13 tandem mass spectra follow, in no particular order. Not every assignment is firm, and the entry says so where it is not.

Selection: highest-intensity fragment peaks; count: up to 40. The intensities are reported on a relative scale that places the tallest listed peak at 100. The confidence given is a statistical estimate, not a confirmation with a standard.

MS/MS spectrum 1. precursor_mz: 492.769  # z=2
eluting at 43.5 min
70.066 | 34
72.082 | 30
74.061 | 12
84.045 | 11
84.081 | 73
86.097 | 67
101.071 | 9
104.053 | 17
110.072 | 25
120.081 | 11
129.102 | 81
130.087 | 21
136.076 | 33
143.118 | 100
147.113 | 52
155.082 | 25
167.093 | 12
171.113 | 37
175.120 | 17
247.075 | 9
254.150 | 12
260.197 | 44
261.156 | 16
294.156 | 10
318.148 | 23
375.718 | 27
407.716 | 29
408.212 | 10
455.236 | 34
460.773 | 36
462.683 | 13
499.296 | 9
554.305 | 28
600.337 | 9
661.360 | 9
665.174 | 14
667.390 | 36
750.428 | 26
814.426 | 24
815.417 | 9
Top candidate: GLM(ox)LVH(cam)NK, probability 90%
Protein's organism: Homo sapiens
Neutral mass: 983.523 Da
Fragment assignments: 72.082: imm. V | 84.081: imm. K-NH3 | 86.097: imm. L/I | 104.053: imm. M | 110.072: imm. H | 129.102: y1-H2O | 130.087: y1-NH3 | 143.118: a2 | 147.113: y1 | 171.113: b2 | 254.150: b3-CH4SO | 261.156: y2 | 294.156: internal VH(cam) | 318.148: b3 | 375.718: y6-CH4SO++ | 407.716: y6++ | 455.236: y3 | 460.773: parent-CH4SO++ | 554.305: y4 | 667.390: y5 | 750.428: y6-CH4SO | 814.426: y6

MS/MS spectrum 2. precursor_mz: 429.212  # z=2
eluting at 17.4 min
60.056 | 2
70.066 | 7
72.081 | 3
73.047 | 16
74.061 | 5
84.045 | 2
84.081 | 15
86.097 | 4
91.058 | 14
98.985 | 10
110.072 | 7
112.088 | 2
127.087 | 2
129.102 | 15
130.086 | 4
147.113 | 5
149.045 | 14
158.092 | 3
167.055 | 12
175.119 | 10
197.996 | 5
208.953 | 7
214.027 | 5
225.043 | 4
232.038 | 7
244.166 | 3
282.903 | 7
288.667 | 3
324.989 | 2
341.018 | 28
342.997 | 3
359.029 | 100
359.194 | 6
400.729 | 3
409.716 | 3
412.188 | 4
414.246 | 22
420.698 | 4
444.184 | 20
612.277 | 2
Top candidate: RD(cam)DPAAR, probability 15% / RDD(cam)PAAR, probability 10% / (cam)-RDDPAAR, probability 10%
The doubt is over which residue is modified.
Neutral mass: 856.409 Da
Fragment assignments (top candidate): 70.066: imm. P | 112.088: imm. R-NH3 | 158.092: y1-NH3 | 175.119: y1 | 414.246: y4 | 420.698: parent-NH3++ | 444.184: b3 | 612.277: b5

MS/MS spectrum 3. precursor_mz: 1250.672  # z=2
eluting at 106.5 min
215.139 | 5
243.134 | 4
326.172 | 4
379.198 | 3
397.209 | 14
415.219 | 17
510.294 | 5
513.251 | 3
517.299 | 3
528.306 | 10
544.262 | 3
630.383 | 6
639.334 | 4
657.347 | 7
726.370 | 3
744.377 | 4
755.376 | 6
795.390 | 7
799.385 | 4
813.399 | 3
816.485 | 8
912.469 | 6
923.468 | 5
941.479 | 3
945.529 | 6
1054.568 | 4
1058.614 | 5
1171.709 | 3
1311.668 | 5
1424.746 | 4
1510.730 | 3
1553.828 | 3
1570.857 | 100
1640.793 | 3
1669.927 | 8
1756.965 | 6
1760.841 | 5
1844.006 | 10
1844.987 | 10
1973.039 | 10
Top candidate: EITAIESSVPC(pam)QLLESVLQELK, probability 70%
Neutral mass: 2499.329 Da
Fragment assignments: 215.139: a2 | 243.134: b2 | 326.172: b3-H2O | 397.209: b4-H2O | 415.219: b4 | 510.294: b5-H2O | 513.251: internal PC(pam)QL | 517.299: y4 | 528.306: b5 | 630.383: y5 | 639.334: b6-H2O | 657.347: b6 | 726.370: b7-H2O | 744.377: b7 | 755.376: internal PC(pam)QLLE | 813.399: b8-H2O | 816.485: y7 | 912.469: b9-H2O | 945.529: y8 | 1058.614: y9 | 1171.709: y10 | 1553.828: y13-NH3 | 1570.857: y13 | 1669.927: y14 | 1756.965: y15 | 1844.006: y16 | 1973.039: y17

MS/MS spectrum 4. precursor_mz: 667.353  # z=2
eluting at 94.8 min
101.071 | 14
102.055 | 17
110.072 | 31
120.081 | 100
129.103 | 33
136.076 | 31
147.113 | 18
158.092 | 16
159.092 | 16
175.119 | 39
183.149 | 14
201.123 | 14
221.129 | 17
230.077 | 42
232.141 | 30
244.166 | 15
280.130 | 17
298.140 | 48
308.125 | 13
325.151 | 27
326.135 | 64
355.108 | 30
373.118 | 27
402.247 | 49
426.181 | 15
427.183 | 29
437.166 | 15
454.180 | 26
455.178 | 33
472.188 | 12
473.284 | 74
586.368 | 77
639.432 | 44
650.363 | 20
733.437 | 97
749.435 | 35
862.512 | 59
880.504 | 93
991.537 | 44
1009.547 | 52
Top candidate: DNLE(-h2o)FFLAGIGR, probability 40% / D(-h2o)NLEFFLAGIGR, probability 25%
The doubt is over which residue is modified.
Neutral mass: 1332.691 Da
Fragment assignments (top candidate): 120.081: imm. F | 158.092: y1-NH3 | 175.119: y1 | 230.077: b2 | 232.141: y2 | 325.151: b3-H2O | 326.135: b3-NH3 | 402.247: y4 | 437.166: b4-NH3 | 473.284: y5 | 586.368: y6 | 733.437: y7 | 880.504: y8 | 991.537: y9

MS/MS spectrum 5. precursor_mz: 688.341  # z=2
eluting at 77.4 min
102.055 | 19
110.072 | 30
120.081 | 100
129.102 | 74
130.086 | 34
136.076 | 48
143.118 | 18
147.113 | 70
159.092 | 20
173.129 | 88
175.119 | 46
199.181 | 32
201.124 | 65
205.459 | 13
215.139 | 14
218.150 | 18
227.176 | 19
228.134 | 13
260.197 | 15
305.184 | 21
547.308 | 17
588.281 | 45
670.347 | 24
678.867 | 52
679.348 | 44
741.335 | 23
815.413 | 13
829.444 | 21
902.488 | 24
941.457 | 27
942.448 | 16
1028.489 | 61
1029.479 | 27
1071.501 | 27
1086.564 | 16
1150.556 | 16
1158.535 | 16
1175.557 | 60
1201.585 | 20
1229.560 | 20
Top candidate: SLFSSIGEVESAK + a sodium ion in place of a proton (+21.982 Da) (site open), probability 90%
Protein's organism: Homo sapiens
Neutral mass: 1374.667 Da
Fragment assignments: 102.055: imm. E | 120.081: imm. F | 129.102: y1-H2O | 130.086: y1-NH3 | 147.113: y1 | 173.129: a2 | 201.124: b2 | 218.150: y2 | 305.184: y3 | 588.281: y11++ | 741.335: y7 | 941.457: y9 | 942.448: b9 | 1028.489: y10 | 1071.501: b10 | 1158.535: b11 | 1175.557: y11 | 1229.560: b12

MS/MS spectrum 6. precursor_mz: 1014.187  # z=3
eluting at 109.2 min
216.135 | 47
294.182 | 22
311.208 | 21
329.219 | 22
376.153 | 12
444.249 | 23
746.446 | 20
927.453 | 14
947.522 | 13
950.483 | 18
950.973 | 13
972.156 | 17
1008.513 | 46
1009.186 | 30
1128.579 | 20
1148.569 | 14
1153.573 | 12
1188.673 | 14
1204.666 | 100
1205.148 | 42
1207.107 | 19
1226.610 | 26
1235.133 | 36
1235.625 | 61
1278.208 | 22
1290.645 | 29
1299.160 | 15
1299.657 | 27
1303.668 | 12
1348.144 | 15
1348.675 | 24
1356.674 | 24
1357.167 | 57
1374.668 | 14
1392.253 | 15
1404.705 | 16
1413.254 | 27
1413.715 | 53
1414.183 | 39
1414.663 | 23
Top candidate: SKLDQGGVIQDFINALDQLSNPELLFK + a potassium ion in place of a proton (+37.956 Da) (site open), probability 40%
Neutral mass: 3039.539 Da
Fragment assignments: 216.135: b2 | 294.182: y2 | 311.208: b3-H2O | 329.219: b3 | 444.249: b4 | 746.446: y6 | 947.522: y8 | 1008.513: parent-NH3+++ | 1128.579: y19++ | 1188.673: y10 | 1226.610: y22-NH3++ | 1235.133: y22++ | 1235.625: y22++ isotope | 1290.645: y23-NH3++ | 1299.160: y23++ | 1299.657: y23++ isotope | 1348.144: y24-NH3++ | 1356.674: y24++ | 1357.167: y24++ isotope | 1404.705: y25-NH3++

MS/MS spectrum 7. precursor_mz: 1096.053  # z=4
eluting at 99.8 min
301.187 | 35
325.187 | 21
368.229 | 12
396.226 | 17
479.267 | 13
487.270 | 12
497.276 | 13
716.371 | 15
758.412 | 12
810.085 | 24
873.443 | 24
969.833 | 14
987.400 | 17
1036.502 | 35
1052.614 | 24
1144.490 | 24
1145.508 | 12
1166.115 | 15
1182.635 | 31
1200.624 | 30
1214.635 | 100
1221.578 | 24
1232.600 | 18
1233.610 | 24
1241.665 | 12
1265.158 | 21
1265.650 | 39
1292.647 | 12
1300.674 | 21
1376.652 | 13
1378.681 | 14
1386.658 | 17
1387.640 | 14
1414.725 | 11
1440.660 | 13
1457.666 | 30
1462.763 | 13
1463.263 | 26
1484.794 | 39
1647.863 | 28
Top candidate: no peptide assigned
Neutral mass: 4380.183 Da

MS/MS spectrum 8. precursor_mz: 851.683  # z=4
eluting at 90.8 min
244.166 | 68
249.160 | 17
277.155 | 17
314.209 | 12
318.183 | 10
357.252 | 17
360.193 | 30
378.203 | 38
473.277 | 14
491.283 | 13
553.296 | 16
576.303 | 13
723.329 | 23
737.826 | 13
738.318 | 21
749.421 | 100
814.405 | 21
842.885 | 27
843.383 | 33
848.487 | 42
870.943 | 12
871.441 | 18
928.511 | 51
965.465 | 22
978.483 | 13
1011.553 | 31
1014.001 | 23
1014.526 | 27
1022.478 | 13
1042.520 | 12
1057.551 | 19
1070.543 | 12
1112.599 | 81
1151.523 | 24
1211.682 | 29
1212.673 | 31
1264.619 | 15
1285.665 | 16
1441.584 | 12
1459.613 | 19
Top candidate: IVKPNGEKPDEFESGISQALLELE(cam)M(ox)NSDLK, probability 25% / IVKPNGEKPDEFESGISQALLE(cam)LEM(ox)NSDLK, probability 10%
The doubt is over which residue is modified.
Neutral mass: 3402.703 Da
Fragment assignments (top candidate): 473.277: b9-H2O++ | 576.303: y5 | 723.329: y6 | 814.405: b15++ | 848.487: b8-H2O | 870.943: b16++ | 871.441: b16++ isotope | 978.483: b18++ | 1014.001: b19++ | 1022.478: y8 | 1070.543: b20++ | 1151.523: y9 | 1264.619: y10

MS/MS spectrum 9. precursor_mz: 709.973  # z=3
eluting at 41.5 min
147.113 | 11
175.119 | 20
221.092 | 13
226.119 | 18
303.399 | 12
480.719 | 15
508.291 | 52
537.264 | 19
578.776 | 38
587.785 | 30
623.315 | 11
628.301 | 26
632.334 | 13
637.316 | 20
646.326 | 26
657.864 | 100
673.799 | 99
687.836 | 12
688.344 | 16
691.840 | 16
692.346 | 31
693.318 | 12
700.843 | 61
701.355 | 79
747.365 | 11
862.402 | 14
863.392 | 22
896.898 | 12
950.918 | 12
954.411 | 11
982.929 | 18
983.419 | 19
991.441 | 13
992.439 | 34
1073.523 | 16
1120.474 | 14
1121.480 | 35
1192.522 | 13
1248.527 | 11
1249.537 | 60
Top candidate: YGDGGSTFQSTTGHC(pam)VHM(ox)R, probability 30%
Neutral mass: 2126.897 Da
Fragment assignments: 175.119: y1 | 221.092: b2 | 896.898: y16++ | 950.918: y18-CH4SO++ | 954.411: y17++ | 982.929: y18++

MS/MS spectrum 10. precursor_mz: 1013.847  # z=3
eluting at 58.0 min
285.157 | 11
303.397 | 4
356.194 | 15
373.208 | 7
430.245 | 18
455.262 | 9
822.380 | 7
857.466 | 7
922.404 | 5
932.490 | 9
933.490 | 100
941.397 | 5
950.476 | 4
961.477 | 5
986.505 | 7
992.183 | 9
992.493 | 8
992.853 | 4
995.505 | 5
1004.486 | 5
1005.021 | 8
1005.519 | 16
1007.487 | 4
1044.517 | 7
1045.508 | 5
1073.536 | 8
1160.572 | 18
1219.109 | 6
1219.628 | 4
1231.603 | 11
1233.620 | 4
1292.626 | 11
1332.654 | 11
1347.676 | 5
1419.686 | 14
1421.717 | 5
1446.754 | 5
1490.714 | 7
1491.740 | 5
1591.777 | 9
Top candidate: GVQAVM(ox)GYKPGSGVVTASTASSENGAGKPWK picked at isotope +2, probability 99%
Protein's organism: Homo sapiens
Neutral mass: 3038.519 Da (M+2 peak)
Fragment assignments: 285.157: b3 | 356.194: b4 | 430.245: y3 | 455.262: b5 | 822.380: b8 | 857.466: y8 | 950.476: b9 | 986.505: y9 | 1007.487: parent-NH3+++ | 1044.517: y22++ | 1073.536: y10 | 1160.572: y11 | 1231.603: y12 | 1332.654: y13 | 1347.676: b14 | 1419.686: y14 | 1446.754: b15 | 1490.714: y15 | 1591.777: y16

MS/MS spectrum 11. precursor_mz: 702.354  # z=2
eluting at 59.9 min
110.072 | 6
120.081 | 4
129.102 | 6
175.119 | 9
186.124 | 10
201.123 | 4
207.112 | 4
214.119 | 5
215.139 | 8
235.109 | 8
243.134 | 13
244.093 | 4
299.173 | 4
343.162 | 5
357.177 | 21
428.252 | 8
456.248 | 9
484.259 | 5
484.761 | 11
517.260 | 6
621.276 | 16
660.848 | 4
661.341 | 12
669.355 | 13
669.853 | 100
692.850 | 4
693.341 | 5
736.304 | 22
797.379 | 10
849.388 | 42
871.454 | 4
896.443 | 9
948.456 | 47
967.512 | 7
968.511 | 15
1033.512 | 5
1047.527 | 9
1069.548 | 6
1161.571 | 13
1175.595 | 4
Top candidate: IENVVLDANC(pam)SR, probability 70%
Neutral mass: 1402.693 Da
Fragment assignments: 175.119: y1 | 186.124: internal NV-CO | 214.119: internal NV | 215.139: a2 | 243.134: b2 | 244.093: internal EN | 343.162: internal ENV | 357.177: b3 | 428.252: a4 | 456.248: b4 | 621.276: y5 | 693.341: parent-H2O++ | 736.304: y6 | 849.388: y7 | 948.456: y8 | 968.511: b9 | 1047.527: y9 | 1161.571: y10

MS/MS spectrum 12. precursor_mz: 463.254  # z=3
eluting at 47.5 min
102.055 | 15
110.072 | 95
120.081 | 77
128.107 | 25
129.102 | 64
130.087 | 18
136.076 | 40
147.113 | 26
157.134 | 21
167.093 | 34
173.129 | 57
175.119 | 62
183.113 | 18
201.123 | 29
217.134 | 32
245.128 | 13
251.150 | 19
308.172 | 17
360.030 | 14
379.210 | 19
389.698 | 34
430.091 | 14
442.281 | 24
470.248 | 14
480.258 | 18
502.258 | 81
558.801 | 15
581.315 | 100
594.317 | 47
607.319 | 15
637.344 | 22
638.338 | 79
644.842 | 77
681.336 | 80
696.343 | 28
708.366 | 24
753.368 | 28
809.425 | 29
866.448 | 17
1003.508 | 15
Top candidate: VTAIHIDPATH(cam)R, probability 65% / VTAIH(cam)IDPATHR, probability 5%
The doubt is over which residue is modified.
Neutral mass: 1386.740 Da
Fragment assignments (top candidate): 110.072: imm. H | 173.129: a2 | 175.119: y1 | 183.113: b2-H2O | 201.123: b2 | 251.150: internal IH | 470.248: y3 | 502.258: y8++ | 558.801: y9++ | 594.317: y10++ | 607.319: b11++ | 638.338: y5 | 644.842: y11++ | 753.368: y6 | 866.448: y7 | 1003.508: y8

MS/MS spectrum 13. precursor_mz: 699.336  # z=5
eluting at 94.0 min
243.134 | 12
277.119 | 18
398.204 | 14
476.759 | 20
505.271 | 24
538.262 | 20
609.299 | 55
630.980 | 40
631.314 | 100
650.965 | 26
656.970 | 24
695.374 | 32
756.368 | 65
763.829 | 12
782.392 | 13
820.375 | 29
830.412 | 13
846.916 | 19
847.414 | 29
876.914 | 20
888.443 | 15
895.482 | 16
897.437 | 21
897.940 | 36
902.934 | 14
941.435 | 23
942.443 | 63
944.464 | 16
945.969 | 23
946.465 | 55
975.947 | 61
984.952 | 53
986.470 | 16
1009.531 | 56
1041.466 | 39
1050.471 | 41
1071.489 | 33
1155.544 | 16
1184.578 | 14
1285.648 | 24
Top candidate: unidentified
Neutral mass: 3491.644 Da

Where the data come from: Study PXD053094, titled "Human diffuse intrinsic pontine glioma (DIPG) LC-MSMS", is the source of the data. Sample origin: Homo sapiens. Sample conditions: material: anti-Flag immunoprecipitate from whole-cell lysate; extract: Flag affinity pull-down, SDS-PAGE gel bands. For digestion, trypsin was used. Fragmentation was carried out by HCD, with Q Exactive HF as the instrument.